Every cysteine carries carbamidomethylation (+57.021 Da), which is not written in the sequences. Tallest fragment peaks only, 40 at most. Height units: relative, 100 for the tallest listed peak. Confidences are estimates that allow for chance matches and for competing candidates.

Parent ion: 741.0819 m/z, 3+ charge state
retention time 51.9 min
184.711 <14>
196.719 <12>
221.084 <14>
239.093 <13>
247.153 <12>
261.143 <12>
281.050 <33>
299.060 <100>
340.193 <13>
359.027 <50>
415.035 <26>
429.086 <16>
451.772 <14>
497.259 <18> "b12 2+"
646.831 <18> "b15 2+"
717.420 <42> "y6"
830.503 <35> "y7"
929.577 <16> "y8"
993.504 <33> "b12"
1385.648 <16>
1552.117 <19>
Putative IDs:
#1 AALGHSLGSAGAVEAVLTVQTLR (0.60)

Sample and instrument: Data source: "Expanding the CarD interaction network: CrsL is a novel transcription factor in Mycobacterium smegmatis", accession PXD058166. Biological source: Mycolicibacterium smegmatis. The proteins had been digested by trypsin. Instrument and fragmentation method: Orbitrap Fusion Lumos, HCD.